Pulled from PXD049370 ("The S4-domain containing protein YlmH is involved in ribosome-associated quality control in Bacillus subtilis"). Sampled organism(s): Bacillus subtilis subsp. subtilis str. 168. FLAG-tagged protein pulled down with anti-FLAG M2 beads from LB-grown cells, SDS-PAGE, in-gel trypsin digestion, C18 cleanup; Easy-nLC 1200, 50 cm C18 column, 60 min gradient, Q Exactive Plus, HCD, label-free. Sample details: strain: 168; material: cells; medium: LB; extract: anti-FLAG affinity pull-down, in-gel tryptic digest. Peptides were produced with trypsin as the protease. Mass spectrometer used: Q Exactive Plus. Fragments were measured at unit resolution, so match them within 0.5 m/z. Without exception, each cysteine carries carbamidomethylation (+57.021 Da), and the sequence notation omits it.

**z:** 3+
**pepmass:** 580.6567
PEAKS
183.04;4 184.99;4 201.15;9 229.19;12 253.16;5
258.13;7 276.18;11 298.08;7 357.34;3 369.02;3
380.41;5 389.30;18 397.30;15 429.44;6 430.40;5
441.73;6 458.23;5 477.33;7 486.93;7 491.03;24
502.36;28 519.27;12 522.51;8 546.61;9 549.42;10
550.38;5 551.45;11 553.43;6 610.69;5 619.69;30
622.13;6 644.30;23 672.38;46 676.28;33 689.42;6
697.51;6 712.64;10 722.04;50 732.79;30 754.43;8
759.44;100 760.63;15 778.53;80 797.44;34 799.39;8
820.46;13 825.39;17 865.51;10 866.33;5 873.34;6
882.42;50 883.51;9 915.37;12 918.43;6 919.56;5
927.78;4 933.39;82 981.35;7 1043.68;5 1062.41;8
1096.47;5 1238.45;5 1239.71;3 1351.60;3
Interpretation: ALIVGNEGAGVDAALLEK (prob. 99%)
Modifications: none
Mass error: +1.0 ppm
Share of listed intensity explained: 65%
Protein match: 23S rRNA (guanosine(2553)-2'-O)-methyltransferase RlmP (rlmP, P94538)
Residues: 200-217
Organism: Bacillus subtilis
Measured neutral mass: 1738.948 Da
Peptide ends: one end was not made by the enzyme
Annotated peaks: {"184.99": "b2", "258.13": "y2-18", "276.18": "y2", "298.08": "b3", "389.30": "y3", "397.30": "b4", "441.73": "b10(2+)", "458.23": "y9(2+)", "502.36": "y4", "522.51": "y11(2+)", "619.69": "b14(2+)", "644.30": "y13(2+) or y6", "672.38": "y14(2+)", "676.28": "b15(2+)", "697.51": "b7", "722.04": "y15(2+)", "732.79": "b16(2+)", "754.43": "b8", "759.44": "y7", "760.63": "y7 isotope", "778.53": "y16(2+)", "797.44": "b17(2+)", "825.39": "b9", "882.42": "b10", "883.51": "b10 isotope", "1043.68": "y11", "1096.47": "b12", "1351.60": "b15"}